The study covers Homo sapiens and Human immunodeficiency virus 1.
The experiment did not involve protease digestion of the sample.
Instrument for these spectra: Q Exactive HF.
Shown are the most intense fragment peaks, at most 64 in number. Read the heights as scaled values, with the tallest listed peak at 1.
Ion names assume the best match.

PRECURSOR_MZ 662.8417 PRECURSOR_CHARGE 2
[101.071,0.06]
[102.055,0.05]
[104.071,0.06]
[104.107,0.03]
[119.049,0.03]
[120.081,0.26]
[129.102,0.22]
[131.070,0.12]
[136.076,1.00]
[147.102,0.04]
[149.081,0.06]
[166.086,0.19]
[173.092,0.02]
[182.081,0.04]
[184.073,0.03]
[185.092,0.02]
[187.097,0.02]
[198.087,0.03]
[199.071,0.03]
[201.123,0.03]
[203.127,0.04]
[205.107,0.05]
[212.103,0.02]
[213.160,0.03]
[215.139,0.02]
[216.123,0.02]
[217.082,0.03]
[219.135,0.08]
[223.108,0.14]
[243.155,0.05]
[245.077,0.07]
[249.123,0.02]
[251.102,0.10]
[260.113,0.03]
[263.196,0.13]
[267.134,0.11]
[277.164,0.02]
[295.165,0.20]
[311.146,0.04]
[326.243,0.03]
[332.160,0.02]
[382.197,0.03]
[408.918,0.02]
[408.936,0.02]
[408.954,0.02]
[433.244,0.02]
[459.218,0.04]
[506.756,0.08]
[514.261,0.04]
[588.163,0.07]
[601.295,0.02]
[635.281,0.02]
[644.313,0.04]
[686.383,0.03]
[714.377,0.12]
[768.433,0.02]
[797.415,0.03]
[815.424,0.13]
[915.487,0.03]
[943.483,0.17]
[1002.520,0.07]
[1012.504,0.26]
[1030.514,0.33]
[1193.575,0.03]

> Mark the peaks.
101.071 [immonium Q], 102.055 [immonium E], 136.076 [immonium Y], 201.123 [int. SL], 215.139 [int. LT], 217.082 [a2], 223.108 [int. SY-CO], 245.077 [b2], 251.102 [int. SY], 295.165 [y2], 382.197 [y3], 506.756 [b9-H2O++], 514.261 [b4], 601.295 [b5], 686.383 [a6], 714.377 [b6], 797.415 [b7-H2O], 815.424 [b7], 915.487 [a8], 943.483 [b8], 1002.520 [a9], 1012.504 [b9-H2O], 1030.514 [b9], 1193.575 [b10]

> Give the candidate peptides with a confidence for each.
DELRSLTQSYL - 99%

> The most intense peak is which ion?
At m/z 136.076: immonium Y, corresponding to the immonium ion of tyrosine.

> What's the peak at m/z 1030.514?
For m/z 1030.514, the assignment is b9: the first 9 residues (DELRSLTQS), charge 1+.